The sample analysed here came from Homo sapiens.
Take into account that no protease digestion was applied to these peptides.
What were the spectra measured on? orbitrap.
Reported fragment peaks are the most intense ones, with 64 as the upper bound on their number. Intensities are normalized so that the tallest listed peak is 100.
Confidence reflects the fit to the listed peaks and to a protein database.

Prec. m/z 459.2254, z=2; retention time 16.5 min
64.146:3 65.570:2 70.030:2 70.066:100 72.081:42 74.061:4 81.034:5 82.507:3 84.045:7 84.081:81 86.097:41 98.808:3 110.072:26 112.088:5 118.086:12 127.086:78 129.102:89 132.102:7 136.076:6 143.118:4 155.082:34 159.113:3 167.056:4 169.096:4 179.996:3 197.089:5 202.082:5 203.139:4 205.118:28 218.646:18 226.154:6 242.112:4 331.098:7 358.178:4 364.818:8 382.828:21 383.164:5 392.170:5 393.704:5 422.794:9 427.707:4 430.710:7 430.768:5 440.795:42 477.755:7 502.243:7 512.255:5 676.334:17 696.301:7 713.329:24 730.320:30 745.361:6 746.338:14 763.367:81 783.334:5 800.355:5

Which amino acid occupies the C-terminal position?
V, valine.

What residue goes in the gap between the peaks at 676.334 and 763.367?
The gap amounts to 87.033; the matching residue is serine (S) at residue mass 87.032.

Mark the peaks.
118.09 → y1 +V
205.12 → y2 +S
676.33 → y6
763.37 → y7 +S
430.71 → y8(2+) +P
155.08 → b2 +GP
242.11 → b3 +S
512.26 → b5 +NR
713.33 → b7 +SN
800.36 → b8 +S
745.36 → y7-H2O
746.34 → y7-NH3
696.30 → b7-NH3
783.33 → b8-NH3
392.17 → b8-NH3(2+)
127.09 → a2
202.08 → internal SN
70.07 → imm(P)
72.08 → imm(V)
112.09 → imm(R-NH3)

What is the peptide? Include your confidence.
GPSNRSNSV
Confidence: confident, 99%

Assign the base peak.
That peak, m/z 70.066, is imm(P): the immonium ion of proline.

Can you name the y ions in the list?
y1, y2, y6, y7 and y8.